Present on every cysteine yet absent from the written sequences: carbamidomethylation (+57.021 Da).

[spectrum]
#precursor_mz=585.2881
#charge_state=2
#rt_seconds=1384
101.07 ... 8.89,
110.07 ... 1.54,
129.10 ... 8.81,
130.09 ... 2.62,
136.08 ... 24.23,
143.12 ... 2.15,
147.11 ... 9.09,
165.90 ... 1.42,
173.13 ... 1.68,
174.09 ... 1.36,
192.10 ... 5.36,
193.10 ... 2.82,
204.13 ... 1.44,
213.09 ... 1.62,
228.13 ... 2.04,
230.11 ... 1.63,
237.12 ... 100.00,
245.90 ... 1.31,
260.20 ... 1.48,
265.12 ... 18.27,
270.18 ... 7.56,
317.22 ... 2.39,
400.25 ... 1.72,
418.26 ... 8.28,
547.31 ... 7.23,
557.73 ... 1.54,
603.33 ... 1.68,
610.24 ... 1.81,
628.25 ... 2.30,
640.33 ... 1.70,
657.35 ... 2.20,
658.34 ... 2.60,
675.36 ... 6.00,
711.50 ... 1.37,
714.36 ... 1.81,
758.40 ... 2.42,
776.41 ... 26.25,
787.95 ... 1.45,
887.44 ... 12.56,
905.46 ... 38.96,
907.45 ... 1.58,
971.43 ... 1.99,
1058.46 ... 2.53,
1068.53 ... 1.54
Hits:
* TYETQEGTLK, 99%
Formula: C50H80N12O20
Theoretical neutral mass: 1168.5612 Da
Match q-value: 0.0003
Observed mass: 1168.562 Da
Stretches of unproven order: G7-T8
Peaks accounted for: 101.07 imm. Q, 129.10 y1-H2O, 130.09 y1-NH3, 136.08 imm. Y, 147.11 y1, 230.11 int(TQ), 237.12 a2, 260.20 y2, 265.12 b2, 400.25 y4-H2O, 418.26 y4, 547.31 y5, 657.35 y6-H2O, 658.34 y6-NH3, 675.36 y6, 758.40 y7-H2O, 776.41 y7, 887.44 y8-H2O, 905.46 y8, 1068.53 y9

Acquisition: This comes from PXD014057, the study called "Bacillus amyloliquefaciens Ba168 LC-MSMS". The specimen is from Bacillus amyloliquefaciens. Conditions of this sample: strain: Ba168 (CGMCC 6462); material: culture supernatant proteins; medium: inorganic nitrogen medium (glucose, ammonium sulfate); time: 72 h; extract: ammonium sulfate precipitate, tryptic digest. Enzymatic digestion was performed using trypsin. MS used: Q Exactive.